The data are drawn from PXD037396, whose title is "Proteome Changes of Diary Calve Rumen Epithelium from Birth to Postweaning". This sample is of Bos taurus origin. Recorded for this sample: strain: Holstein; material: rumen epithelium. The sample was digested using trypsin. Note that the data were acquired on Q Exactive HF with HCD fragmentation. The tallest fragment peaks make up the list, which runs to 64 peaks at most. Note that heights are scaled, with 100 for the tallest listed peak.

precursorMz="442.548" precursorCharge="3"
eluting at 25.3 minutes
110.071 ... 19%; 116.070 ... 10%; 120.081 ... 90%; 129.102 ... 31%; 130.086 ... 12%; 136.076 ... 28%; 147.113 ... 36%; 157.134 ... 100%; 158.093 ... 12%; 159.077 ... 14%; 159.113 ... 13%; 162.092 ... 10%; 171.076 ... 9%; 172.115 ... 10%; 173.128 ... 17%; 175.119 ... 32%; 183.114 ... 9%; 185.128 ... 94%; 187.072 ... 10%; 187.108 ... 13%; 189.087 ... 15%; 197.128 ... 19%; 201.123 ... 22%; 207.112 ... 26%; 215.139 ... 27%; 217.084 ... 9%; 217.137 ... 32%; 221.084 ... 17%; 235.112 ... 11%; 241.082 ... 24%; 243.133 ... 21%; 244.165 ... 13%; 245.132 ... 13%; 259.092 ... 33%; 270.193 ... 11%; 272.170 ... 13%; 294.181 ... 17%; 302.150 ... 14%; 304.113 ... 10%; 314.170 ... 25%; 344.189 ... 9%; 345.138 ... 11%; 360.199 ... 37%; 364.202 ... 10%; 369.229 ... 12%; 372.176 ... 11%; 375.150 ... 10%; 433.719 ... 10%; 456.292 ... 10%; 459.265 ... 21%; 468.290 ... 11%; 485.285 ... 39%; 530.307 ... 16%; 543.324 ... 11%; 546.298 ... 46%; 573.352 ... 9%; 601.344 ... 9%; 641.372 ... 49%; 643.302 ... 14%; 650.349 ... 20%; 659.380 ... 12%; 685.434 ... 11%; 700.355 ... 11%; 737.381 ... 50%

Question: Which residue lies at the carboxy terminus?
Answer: Arginine (R)

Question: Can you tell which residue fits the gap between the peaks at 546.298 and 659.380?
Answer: The spacing of 113.082 matches leucine or isoleucine (L/I), whose residue mass is 113.084.

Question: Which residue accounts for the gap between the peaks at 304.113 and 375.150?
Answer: That is a gap of 71.037, so it matches alanine (A) (residue mass 71.037).

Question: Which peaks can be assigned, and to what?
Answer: imm Y = 136.076; y1-NH3 = 158.093; b2-H2O = 171.076; y1 = 175.119; b2 = 189.087; b3 = 304.113; y3 = 360.199; b4 = 375.150; y4 = 459.265; y5 = 546.298; y6-H2O = 641.372; y6 = 659.380

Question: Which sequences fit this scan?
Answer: STDAYELSVANR
Estimated confidence: 0.99
Also possible: nothing close

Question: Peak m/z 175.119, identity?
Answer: The annotation at m/z 175.119 is y1, which stands for the last residue (R), charge 1+.

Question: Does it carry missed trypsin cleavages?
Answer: It has none.

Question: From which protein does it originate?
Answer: Serpin domain-containing protein (LOC786410, F1MMS7), residues 128 to 139; number of other genes with the same peptide: 9.